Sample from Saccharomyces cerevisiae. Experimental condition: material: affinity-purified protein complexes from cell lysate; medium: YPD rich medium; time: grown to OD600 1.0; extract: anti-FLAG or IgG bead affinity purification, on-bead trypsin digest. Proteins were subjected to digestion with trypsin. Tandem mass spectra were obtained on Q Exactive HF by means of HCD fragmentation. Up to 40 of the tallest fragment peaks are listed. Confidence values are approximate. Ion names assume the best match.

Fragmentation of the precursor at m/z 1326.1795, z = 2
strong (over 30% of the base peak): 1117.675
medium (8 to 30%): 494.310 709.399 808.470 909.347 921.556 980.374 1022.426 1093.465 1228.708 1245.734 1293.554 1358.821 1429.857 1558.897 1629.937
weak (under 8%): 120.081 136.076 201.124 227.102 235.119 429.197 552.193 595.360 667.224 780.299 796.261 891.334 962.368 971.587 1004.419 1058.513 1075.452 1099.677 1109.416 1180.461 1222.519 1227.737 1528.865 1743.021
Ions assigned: 136.076 (imm. Y), 201.124 (b2), 235.119 (int. PH), 429.197 (int. ADEL), 494.310 (y4), 595.360 (y5), 709.399 (y6), 780.299 (b7), 808.470 (y7), 891.334 (b8-H2O), 909.347 (b8), 921.556 (y8), 1004.419 (b9-H2O), 1022.426 (b9), 1075.452 (b10-H2O), 1093.465 (b10), 1099.677 (y10-H2O), 1117.675 (y10), 1222.519 (b11), 1227.737 (y11-H2O), 1228.708 (y11-NH3), 1245.734 (y11), 1293.554 (b12), 1358.821 (y12), 1429.857 (y13), 1558.897 (y14), 1629.937 (y15), 1743.021 (y16)
Rank 1: ISDYDADELAEALQPVIVNTPHLK [confident]
Molecular formula: C118H187N29O40
Explained intensity: 87%
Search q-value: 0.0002
Protein match: Ribosome-associated complex subunit SSZ1 (SSZ1, P38788)
Organism: Saccharomyces cerevisiae
Termini: one end was not made by the enzyme
Order not shown by the fragments: I1-S2, D3-D7, P15-V16, P21-K24